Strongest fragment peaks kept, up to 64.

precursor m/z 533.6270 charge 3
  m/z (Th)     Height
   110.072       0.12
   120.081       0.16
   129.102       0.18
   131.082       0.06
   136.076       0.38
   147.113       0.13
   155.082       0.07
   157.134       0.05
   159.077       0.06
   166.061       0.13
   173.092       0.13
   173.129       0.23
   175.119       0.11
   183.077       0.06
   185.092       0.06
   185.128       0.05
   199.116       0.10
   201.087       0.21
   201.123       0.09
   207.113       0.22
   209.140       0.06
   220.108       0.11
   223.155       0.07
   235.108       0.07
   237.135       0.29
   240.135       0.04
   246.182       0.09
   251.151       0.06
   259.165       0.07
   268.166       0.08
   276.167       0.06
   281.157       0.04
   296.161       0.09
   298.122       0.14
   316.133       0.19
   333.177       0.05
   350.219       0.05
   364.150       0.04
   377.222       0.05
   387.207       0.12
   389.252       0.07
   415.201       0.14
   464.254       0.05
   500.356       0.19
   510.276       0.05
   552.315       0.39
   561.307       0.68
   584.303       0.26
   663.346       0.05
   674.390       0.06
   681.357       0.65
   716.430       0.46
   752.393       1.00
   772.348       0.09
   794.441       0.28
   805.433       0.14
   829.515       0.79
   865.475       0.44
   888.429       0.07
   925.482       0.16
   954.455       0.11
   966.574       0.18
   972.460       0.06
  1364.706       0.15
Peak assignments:
  147.113 y_1 +K
  246.182 y_2 +V
  377.222 y_3 +M
  464.254 y_4 +S
  561.307 y_5 +P
  281.157 y_5 2+
  674.390 y_6 +I
  805.433 y_7 +M
  159.077 b_2 +SA
  584.303 b_6
  681.357 b_7 +P
  794.441 b_8 +I
  925.482 b_9 +M
  129.102 y_1-H2O
  663.346 b_7-H2O
  131.082 a_2
  298.122 int(PSM-H2O)
  316.133 int(PSM)
  415.201 int(PSMV)
  510.276 int(PAPIM)
What it could be:
1. SAEKPAPIMIPSMVK [99%]
Formula: C71H123N17O20S2; Calculated monoisotopic mass: 1597.8572 Da; Error: +1.2 ppm; Backbone bonds with an ion: 10 of 14; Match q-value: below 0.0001; Protein match: ATP-dependent protease ATPase subunit HslU (hslU, A0A0B7GV17); Precursor neutral mass: 1597.859 Da; Residues the ladder does not order: S1-A2, E3-A6
Probably co-isolated: EAIAEYLTR [z=2] - y_1 175.119, b_2 201.087, y_2 276.167, y_3 389.252, y_4 552.315, y_6 752.393, y_7 865.475

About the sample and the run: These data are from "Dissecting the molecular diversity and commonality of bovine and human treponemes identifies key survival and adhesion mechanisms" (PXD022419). Recorded for this sample: organism: Treponema phagedenis; material: cell pellet. Digestion was done with trypsin. Recorded on Q Exactive.